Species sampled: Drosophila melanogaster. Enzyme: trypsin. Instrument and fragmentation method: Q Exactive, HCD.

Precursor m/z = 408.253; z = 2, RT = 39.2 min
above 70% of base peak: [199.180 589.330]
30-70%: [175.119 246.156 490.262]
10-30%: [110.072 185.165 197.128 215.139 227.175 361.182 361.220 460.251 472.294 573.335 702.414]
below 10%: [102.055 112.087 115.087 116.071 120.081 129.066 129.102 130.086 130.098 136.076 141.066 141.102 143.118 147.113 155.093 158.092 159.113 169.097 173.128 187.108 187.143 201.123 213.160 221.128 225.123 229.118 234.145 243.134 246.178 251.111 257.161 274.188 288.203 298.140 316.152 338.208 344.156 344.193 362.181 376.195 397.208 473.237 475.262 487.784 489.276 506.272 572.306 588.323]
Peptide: LLVESVR (prob. 90%); alternatively LIVESVR (prob. 5%)
Leucine and isoleucine cannot be told apart here.
Mods: none
Elemental formula: C36H66N10O11
Monoisotopic mass: 814.4913 Da
Matched intensity: 60%
Backbone bonds with an ion: 6 of 6
Observed mass: 814.491 Da
Order not fixed by the main ion series: none
Matched peaks (top candidate): y5 at 589.330, a2 at 199.180, y4 at 490.262, y1 at 175.119, y6 at 702.414, b2 at 227.175, y3 at 361.220, internal LV-CO at 185.165, y1-NH3 at 158.092, internal SV at 187.108, y3-NH3 at 344.193, internal VE-CO at 201.123, internal LV at 213.160, internal VE at 229.118, imm. E at 102.055, y2-NH3 at 257.161, internal VES-H2O at 298.140, internal VES at 316.152, y5-NH3 at 572.306, y2 at 274.188, imm. R-NH3 at 112.087, internal SV-CO at 159.113, internal SV-H2O at 169.097, y4-NH3 at 473.237